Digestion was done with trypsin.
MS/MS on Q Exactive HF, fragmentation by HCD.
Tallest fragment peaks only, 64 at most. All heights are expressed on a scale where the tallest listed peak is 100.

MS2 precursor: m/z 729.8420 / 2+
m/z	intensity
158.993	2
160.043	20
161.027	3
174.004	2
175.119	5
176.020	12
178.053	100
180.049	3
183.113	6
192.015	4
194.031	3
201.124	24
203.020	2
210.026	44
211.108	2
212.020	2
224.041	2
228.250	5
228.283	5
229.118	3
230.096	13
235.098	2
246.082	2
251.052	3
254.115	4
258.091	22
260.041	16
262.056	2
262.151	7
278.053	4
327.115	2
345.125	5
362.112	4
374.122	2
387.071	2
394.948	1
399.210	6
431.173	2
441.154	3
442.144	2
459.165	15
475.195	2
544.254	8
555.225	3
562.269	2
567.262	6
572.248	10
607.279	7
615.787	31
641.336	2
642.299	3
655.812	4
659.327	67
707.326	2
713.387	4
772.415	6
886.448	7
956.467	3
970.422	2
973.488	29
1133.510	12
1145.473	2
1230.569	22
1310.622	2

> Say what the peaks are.
- 175.12: y(1)
- 201.12: a(2)
- 211.11: b(2)-H2O
- 229.12: b(2)
- 230.10: internal PC(cam)-CO
- 258.09: internal PC(cam)
- 262.15: y(2)
- 327.12: internal PC(cam)S-H2O
- 345.13: internal PC(cam)S
- 362.11: internal C(cam)SN
- 399.21: y(3)
- 459.17: internal PC(cam)SN
- 475.20: internal C(cam)SNI
- 555.23: b(5)-H2O
- 562.27: y(4)
- 567.26: y(9)(2+)
- 572.25: internal PC(cam)SNI
- 607.28: y(10)-NH3(2+)
- 615.79: y(10)(2+)
- 642.30: y(5)-NH3
- 659.33: y(5)
- 772.42: y(6)
- 886.45: y(7)
- 956.47: y(8)-NH3
- 973.49: y(8)
- 1133.51: y(9)
- 1230.57: y(10)

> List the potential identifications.
  EVPC(cam)SNIPYHSR, firm

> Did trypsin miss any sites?
No, none.

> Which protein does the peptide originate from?
Fatty acid synthase (LOC112463257, A0A6J1QTV7, Temnothorax curvispinosus), residues 694 to 705 (shared; other genes: 1).

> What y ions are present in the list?
y1, y2, y3, y4, y5, y6, y7, y8, y9 and y10.